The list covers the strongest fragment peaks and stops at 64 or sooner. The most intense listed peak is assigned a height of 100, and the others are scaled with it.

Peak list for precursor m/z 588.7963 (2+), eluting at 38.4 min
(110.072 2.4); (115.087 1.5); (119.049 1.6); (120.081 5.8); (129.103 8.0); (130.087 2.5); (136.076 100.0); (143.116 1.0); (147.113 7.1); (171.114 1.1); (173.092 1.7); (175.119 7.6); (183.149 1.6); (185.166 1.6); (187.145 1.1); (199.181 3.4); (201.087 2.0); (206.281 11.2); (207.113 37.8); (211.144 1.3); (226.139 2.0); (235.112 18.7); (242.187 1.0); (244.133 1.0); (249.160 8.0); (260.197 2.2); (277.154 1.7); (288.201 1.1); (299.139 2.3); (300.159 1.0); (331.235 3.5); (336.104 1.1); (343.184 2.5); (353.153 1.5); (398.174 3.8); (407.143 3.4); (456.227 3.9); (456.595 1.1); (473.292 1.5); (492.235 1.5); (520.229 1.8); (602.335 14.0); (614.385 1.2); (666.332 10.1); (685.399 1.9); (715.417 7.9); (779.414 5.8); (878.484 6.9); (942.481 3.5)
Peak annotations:
147.11,y1+ +K
260.20,y2+ +L
331.24,y3+ +A
666.33,y6+ +GM[Oxidation]M
779.41,y7+ +L
942.48,y8+ +Y
235.11,b2+ +AY
398.17,b3+ +Y
129.10,y1-H2O+
130.09,y1-NH3+
242.19,y2-H2O+
602.34,y6-CH4SO+
715.42,y7-CH4SO+
878.48,y8-CH4SO+
207.11,a2+
171.11,LG internal
249.16,YL-CO internal
277.15,YL internal
336.10,GM[Oxidation]M internal
407.14,GM[Oxidation]MA internal
136.08,immonium Y
Candidates, best first:
#1 AYYLGM[Oxidation]MALK, about even, 60%
#2 AYYLGMM[Oxidation]ALK, less likely, 35%
These differ only in where the modification sits.
Organism: Pyrococcus furiosus | Neutral mass: 1175.578 Da

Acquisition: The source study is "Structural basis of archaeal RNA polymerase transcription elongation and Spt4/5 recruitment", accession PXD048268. Sample source (organism): Pyrococcus furiosus. The sample: material: His-tag affinity eluate from cell lysate; genotype: His-tagged rpoD (RNA polymerase subunit D); treatment: pulldown bait: His-tagged RNA polymerase; time: 12 hours growth; medium: half-strength SME with yeast extract, peptone, pyruvate; setting: 95 °C, anaerobic. Proteolysis was carried out with trypsin. Data were collected on Q Exactive HF.